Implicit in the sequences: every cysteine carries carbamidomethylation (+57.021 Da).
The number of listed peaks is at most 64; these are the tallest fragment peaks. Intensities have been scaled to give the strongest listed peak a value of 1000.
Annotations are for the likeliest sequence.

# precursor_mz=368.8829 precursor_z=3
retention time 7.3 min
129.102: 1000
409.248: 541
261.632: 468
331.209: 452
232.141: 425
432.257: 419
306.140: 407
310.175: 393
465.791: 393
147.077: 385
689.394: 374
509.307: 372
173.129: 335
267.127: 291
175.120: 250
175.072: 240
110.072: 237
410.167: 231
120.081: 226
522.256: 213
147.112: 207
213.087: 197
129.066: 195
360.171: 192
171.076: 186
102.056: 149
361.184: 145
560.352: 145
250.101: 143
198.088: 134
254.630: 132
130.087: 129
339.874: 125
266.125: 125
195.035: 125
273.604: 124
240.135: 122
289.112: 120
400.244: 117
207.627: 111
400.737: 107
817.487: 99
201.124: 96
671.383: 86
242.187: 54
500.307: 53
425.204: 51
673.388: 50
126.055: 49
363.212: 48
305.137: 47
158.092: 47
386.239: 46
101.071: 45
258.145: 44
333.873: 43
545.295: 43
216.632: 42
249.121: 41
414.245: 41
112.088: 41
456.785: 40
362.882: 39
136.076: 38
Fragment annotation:
* 175.120 = y1 +R
* 232.141 = y2 +G
* 331.209 = y3 +V
* 432.257 = y4 +T
* 216.632 = y4^2
* 560.352 = y5 +K
* 689.394 = y6 +E
* 817.487 = y7 +K
* 409.248 = y7^2
* 465.791 = y8^2 +I
* 509.307 = y9^2 +S
* 339.874 = y9^3
* 175.072 = b2 +SS
* 545.295 = b5 +IKE
* 673.388 = b6 +K
* 158.092 = y1-NH3
* 414.245 = y4-H2O
* 207.627 = y4-H2O^2
* 671.383 = y6-H2O
* 400.244 = y7-H2O^2
* 400.737 = y7-NH3^2
* 456.785 = y8-H2O^2
* 147.077 = a2
* 362.882 = precursor-H2O^3
* 363.212 = precursor-NH3^3
* 173.129 = int SI-CO
* 201.124 = int SI
* 240.135 = int KE-H2O
* 242.187 = int IK
* 258.145 = int KE
* 386.239 = int KEK
* 102.056 = Imm-E
* 112.088 = Imm-R-NH3
Assignment: SSIKEKTVGR (secure)
Molecular formula: C46H85N15O16
Explained intensity: 50%
Source protein: Inter-alpha-trypsin inhibitor heavy chain H2 (ITIH2, P19823)
Protein positions: 130-139

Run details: Derived from Homo sapiens. Proteolysis: trypsin. Fragmentation used: HCD.